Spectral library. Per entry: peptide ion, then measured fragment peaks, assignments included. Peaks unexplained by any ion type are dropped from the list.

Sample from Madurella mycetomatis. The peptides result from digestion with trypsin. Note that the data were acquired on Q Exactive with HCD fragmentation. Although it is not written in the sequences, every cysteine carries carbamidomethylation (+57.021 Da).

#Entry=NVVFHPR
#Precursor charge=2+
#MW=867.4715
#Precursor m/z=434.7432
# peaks
157.108, 12 (y1-H2O)
158.092, 9 (y1-NH3)
175.119, 47 (y1)
186.124, 100 (a2)
214.119, 28 (b2)
235.119, 13 (internal-HP)
255.145, 50 (y2-NH3)
272.171, 61 (y2)
278.652, 9 (y4^2)
285.134, 21 (internal-FH)
384.203, 29 (internal-VFH)
392.203, 8 (y3-NH3)
409.233, 21 (y3)
539.272, 7 (y4-NH3)
556.299, 65 (y4)
655.368, 92 (y5)
Confidence: firm

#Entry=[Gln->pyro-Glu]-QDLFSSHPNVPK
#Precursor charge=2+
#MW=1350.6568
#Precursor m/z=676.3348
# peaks
147.113, 32 (y1)
226.155, 25 (y2-H2O)
244.165, 100 (y2)
311.170, 35 (internal-PNV)
312.130, 18 (internal-SSH)
340.151, 14 (b3)
487.221, 14 (b4)
554.329, 52 (y5)
780.333, 14 (b7-H2O)
865.455, 17 (y8)
1009.432, 36 (b9)
1012.506, 16 (y9)
Confidence: firm

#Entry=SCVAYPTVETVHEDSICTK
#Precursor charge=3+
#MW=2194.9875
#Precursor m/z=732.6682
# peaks
171.113, 27 (internal-VA)
173.128, 19 (internal-TV-CO)
181.097, 25 (internal-PT-H2O)
199.107, 15 (internal-PT)
201.124, 14 (internal-TV)
220.075, 14 (a2)
231.098, 14 (internal-ET)
248.070, 100 (b2)
312.157, 17 (internal-TVE-H2O)
316.153, 17 (internal-DSI)
330.164, 18 (internal-TVE)
347.139, 39 (b3)
408.192, 28 (y3)
418.173, 16 (b4)
427.221, 10 (internal-PTVE)
429.235, 19 (internal-VETV)
608.308, 16 (y5)
723.333, 12 (y6)
852.372, 21 (y7)
989.432, 53 (y8)
1088.502, 20 (y9)
1189.549, 12 (y10)
Confidence: firm

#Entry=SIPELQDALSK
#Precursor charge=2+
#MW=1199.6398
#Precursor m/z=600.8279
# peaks
147.113, 23 (y1)
173.128, 100 (a2)
183.112, 24 (b2-H2O)
201.124, 38 (b2)
234.145, 45 (y2)
300.156, 29 (internal-DAL)
418.266, 18 (y4)
500.767, 17 (y9^2)
533.293, 17 (y5)
583.270, 22 (internal-PELQD)
661.345, 18 (y6)
774.434, 52 (y7)
903.471, 44 (y8)
1000.527, 29 (y9)
Confidence: firm

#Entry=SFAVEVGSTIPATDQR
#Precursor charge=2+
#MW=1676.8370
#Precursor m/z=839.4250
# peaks
171.112, 16 (internal-AV)
175.119, 30 (y1)
207.113, 41 (a2)
235.107, 53 (b2)
303.177, 100 (y2)
306.145, 52 (b3)
377.218, 18 (a4)
405.214, 13 (b4)
670.323, 20 (y6-NH3)
687.343, 62 (y6)
883.469, 20 (y8-H2O)
901.477, 21 (y8)
1045.532, 75 (y10)
1144.586, 25 (y11)
1145.589, 36 (y11 iso1)
1273.636, 35 (y12)
Confidence: firm